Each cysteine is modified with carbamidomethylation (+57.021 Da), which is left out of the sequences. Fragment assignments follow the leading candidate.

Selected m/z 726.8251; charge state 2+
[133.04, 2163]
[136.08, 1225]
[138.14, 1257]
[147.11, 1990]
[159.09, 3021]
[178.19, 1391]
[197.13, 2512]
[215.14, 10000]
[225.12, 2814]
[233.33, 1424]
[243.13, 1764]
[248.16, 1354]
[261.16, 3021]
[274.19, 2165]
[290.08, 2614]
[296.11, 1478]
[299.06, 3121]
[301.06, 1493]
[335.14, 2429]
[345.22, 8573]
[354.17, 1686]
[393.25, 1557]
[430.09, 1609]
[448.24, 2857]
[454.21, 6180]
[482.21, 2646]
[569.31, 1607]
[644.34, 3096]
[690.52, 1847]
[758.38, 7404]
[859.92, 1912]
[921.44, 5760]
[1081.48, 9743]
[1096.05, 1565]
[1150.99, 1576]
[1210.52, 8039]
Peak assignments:
* 133.04 = immonium C(cam)
* 136.08 = immonium Y
* 147.11 = y1
* 215.14 = a2
* 225.12 = b2-H2O
* 243.13 = b2
* 248.16 = y2
* 290.08 = internal-EC
* 335.14 = internal-YNG
* 345.22 = y3
* 354.17 = b3-H2O
* 569.31 = y5-H2O
* 644.34 = y6
* 758.38 = y7
* 921.44 = y8
* 1081.48 = y9
* 1210.52 = y10
Candidate sequences: {"ELECYNGQNPTK": "very strong"}
Theoretical neutral mass: 1451.6351 Da
Mass error: +0.4 ppm
Bond coverage: 8 of 11
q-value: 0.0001
Precursor neutral mass: 1451.636 Da
Order not shown by the fragments: E1-L2, G7-N9

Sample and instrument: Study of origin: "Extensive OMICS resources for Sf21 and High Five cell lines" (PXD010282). Species listed for the study: Spodoptera frugiperda and Trichoplusia ni. The proteins underwent trypsin digestion. Multiply charged fragments may be listed at their singly charged m/z, since the data were charge-deconvoluted.